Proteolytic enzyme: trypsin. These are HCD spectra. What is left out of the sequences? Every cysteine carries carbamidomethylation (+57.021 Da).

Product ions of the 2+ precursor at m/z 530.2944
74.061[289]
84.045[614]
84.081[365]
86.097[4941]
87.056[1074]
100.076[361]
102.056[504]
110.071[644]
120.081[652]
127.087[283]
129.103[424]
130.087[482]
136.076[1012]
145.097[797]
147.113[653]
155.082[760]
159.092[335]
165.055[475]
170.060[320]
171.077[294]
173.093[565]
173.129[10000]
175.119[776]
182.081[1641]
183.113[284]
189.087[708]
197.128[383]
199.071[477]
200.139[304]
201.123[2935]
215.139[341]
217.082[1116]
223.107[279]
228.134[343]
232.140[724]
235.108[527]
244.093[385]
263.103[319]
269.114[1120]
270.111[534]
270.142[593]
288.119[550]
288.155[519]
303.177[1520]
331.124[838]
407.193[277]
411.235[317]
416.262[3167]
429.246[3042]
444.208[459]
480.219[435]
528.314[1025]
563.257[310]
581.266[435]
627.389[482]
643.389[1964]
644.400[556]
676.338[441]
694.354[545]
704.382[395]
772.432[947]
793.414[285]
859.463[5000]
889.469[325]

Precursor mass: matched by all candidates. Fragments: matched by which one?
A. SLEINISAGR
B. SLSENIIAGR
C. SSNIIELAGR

B, which is SLSENIIAGR. b and y ion matches: 5 for A, 9 for B and 4 for C.

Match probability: 0.99
Assignments: imm E-H2O at 84.045 | imm L/I at 86.097 | imm N at 87.056 | imm E at 102.056 | a2+ at 173.129 | y1+ at 175.119 | b2-H2O+ at 183.113 | SE-CO internal at 189.087 | SE-H2O internal at 199.071 | NI-CO internal at 200.139 | b2+ at 201.123 | SE internal at 217.082 | NI internal at 228.134 | y2+ at 232.140 | EN internal at 244.093 | b3-H2O+ at 270.142 | b3+ at 288.155 | y3+ at 303.177 | SEN internal at 331.124 | y4+ at 416.262 | LSEN internal at 444.208 | y6+ at 643.389 | y7+ at 772.432 | y8+ at 859.463